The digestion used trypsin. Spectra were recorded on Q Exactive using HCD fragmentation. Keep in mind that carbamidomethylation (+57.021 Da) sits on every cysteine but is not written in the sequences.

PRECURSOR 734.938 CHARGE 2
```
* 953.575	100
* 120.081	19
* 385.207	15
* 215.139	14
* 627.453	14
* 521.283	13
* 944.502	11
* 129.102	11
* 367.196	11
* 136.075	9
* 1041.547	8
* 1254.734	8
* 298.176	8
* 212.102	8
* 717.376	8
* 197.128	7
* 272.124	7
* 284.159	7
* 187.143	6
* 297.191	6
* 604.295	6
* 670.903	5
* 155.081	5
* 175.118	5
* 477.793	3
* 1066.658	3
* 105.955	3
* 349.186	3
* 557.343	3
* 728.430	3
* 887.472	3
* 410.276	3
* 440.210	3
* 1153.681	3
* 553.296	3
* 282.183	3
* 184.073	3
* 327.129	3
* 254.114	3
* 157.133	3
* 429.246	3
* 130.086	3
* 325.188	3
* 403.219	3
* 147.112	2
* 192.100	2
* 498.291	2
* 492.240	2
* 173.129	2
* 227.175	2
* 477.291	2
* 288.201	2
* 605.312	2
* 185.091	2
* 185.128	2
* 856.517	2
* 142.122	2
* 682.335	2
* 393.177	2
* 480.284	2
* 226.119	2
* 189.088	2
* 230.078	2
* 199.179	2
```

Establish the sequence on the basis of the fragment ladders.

Precursor m/z = 734.938, charge = 2+, neutral mass = 1467.861 Da.

y series, C-terminal residue first, counted from water plus a proton (19.018):
y1 175.118: +156.100 = R
y2 288.201: +113.083 = L/I
y 627.453: +339.252 = a gap that this step does not resolve
y 856.517: +229.064 = a gap that fits D + N (order open)
y 953.575: +97.058 = P
y 1066.658: +113.083 = L/I
y 1153.681: +87.023 = S
y 1254.734: +101.053 = T
Step from the last y ion to MH+: 214.13 = a gap that fits L/I + T (order open)

Start at 1.007 (a proton) and follow the b series from the N-terminus:
b2 215.139: +214.132 = a gap that fits L/I + T (order open)
b4 403.219: +188.080 = a gap that fits G + M, or S + T (order open)

The steps fix <gap 214.132>TSLP<gap 229.064><gap 339.252>LR, where a mass stands for residues that they leave open. Mass does not tell L from I, so L stands for either.

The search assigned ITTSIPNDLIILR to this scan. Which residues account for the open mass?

- IT: calculated 214.132, observed 214.132
- ND: calculated 229.070, observed 229.064
- LII: calculated 339.252, observed 339.252
Calculated mass 1467.866 Da; observed 1467.861 Da.

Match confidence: high
Peak labels: 953.575 = y8 | 385.207 = b4-H2O | 215.139 = b2 | 627.453 = y5 | 1254.734 = y11 | 298.176 = b3-H2O | 212.102 = int(PN) | 197.128 = b2-H2O | 187.143 = a2 | 175.118 = y1 | 1066.658 = y9 | 440.210 = int(IPND) | 1153.681 = y10 | 553.296 = int(PNDLI) | 327.129 = int(PND) | 325.188 = int(IPN) | 403.219 = b4 | 498.291 = b5-H2O | 227.175 = int(LI) | 477.291 = y8²⁺ | 288.201 = y2 | 856.517 = y7 | 189.088 = int(TS) | 230.078 = int(ND) | 199.179 = int(LI-CO)